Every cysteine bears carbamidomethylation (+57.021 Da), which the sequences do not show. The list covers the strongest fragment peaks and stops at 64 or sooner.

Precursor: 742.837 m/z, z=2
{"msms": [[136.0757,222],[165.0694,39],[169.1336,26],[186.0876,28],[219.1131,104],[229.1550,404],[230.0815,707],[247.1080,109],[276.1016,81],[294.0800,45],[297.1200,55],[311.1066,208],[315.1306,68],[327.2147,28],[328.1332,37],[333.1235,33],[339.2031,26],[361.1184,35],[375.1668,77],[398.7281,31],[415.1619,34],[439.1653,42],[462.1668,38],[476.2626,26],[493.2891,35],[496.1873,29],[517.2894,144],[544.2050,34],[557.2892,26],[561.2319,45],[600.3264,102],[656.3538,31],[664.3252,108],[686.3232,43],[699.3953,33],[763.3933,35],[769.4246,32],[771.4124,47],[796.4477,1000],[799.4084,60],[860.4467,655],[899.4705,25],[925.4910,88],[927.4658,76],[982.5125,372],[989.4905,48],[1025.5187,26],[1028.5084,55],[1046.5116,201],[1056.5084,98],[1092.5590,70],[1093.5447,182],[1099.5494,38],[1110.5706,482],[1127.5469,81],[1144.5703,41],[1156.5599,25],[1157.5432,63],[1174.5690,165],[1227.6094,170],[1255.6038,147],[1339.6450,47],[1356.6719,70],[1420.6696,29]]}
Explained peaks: imm(Y) (136.0757) | b(2)-CH4SO (247.1080) | internal-QGE-H2O (297.1200) | b(2) (311.1066) | internal-QGE (315.1306) | internal-M[Oxidation]QG (333.1235) | b(3)-CH4SO (375.1668) | b(3) (439.1653) | internal-M[Oxidation]QGE (462.1668) | b(4) (496.1873) | y(4) (517.2894) | internal-PVM[Oxidation]GR (557.2892) | b(5)-CH4SO (561.2319) | y(5)-CH4SO (600.3264) | internal-PVM[Oxidation]GRV (656.3538) | y(5) (664.3252) | y(6)-CH4SO (699.3953) | y(6) (763.3933) | y(7)-CH4SO (796.4477) | y(7) (860.4467) | y(8)-CH4SO (925.4910) | y(9)-CH4SO (982.5125) | y(8) (989.4905) | y(9)-H2O (1028.5084) | y(9) (1046.5116) | y(10)-CH4SO (1110.5706) | y(10)-H2O (1156.5599) | y(10)-NH3 (1157.5432) | y(10) (1174.5690)
Interpretation: YM[Oxidation]QGEPVM[Oxidation]GRVW
Confidence: 0.99
Theoretical neutral mass: 1483.6588 Da | Share of listed intensity explained: 60% | Observed mass: 1483.659 Da | Residues the ladder does not order: Y1-M2, G9-W12

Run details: The sample comes from Caenorhabditis elegans. Recorded for this sample: strain: syp-4::ha(ie29); gfp::cosa-1(meIs8); genotype: HA-tagged SYP-4, GFP-tagged COSA-1; material: meiotic nuclei from germline; time: young adult (48 hours after L1); medium: peptone-enriched nematode growth medium with E. coli OP50; treatment: bait: anti-HA antibody (SYP-4::HA); extract: anti-HA immunoprecipitation, in-gel digestion. The digestion used chymotrypsin.